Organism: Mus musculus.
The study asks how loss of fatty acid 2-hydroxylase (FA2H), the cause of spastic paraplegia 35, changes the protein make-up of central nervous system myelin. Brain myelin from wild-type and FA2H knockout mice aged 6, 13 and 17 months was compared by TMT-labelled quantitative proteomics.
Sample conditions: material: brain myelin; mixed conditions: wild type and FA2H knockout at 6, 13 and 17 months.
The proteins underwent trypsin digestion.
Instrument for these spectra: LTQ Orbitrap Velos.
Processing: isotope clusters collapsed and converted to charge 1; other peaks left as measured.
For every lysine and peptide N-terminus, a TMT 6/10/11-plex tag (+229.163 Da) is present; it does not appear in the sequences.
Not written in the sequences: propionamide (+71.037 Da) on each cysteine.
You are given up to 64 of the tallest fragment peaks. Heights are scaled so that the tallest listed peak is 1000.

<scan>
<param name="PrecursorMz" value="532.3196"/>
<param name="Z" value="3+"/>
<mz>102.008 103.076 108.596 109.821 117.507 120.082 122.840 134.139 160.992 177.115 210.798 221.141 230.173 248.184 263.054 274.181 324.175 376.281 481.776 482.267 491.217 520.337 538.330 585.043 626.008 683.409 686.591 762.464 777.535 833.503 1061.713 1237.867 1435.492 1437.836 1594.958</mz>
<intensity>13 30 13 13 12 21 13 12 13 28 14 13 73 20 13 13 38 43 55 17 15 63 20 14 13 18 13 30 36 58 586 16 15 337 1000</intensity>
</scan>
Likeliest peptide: KMDELGSK (90%)
Modified residues: only the fixed ones
Formula: C61[13C]12H126N13[15N]3O20S
Mass error: +0.1 ppm
Taxon: Mus musculus
Precursor neutral mass: 1593.937 Da
Fragment ions:
precursor+	1594.958
cleaved tag	230.173
y3+	520.337
b3+	833.503
b4++	481.776
y1+	376.281
y5+	762.464